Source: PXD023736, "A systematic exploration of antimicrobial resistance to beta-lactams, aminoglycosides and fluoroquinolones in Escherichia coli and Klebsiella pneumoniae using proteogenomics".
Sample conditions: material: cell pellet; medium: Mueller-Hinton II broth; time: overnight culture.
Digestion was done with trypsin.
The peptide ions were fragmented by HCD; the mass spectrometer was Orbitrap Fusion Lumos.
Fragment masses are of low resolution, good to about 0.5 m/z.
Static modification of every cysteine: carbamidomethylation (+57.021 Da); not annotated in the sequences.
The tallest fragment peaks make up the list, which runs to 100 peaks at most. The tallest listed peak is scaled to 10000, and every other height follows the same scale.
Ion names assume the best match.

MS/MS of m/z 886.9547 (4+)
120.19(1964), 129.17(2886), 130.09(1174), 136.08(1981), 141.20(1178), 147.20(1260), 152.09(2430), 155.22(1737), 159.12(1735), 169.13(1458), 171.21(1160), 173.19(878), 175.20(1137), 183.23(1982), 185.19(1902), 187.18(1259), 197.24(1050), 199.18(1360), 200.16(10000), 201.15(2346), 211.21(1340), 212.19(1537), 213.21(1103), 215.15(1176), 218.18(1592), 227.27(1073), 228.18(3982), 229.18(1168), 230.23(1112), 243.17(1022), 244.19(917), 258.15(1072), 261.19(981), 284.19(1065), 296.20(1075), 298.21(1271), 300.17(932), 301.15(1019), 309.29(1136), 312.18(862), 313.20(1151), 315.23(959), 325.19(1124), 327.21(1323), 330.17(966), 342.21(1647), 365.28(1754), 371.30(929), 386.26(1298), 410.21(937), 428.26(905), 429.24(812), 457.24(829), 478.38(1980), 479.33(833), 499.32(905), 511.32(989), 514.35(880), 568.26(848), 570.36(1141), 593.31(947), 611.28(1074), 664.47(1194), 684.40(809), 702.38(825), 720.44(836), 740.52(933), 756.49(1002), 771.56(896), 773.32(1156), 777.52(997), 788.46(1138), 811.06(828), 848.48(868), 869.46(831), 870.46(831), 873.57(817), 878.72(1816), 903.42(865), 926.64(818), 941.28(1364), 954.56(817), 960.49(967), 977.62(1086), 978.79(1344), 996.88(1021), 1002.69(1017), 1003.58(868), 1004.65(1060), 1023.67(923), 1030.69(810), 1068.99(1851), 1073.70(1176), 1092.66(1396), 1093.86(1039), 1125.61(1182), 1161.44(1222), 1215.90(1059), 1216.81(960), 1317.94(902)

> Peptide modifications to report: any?
No modification to report.

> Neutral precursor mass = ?
It comes to 3543.790 Da, via (m/z − 1.00728) × 4.

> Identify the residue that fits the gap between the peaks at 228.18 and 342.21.
The peaks are 114.03 apart, matching asparagine (N) with residue mass 114.04.

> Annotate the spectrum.
y1 +K (147.20), y2 +A (218.18), y3 +F (365.28), y4 +L (478.38), y5 +D (593.31), y6 +A (664.47), y7 +I (777.52), y9 +VT (977.62), y10 +D (1092.66), y17++ (1004.65), y22++ (1317.94), b2 +NI (228.18), b3 +N (342.21), y1-H2O (129.17), b3-NH3 (325.19), a2 or y2-H2O (200.16), immonium F (120.19), immonium W (159.12), y4 isotope (479.33), y10 isotope (1093.86)

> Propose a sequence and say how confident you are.
NINPTQTAAWQALQKHFDEMKDVTIADLFAK [very high, 99%]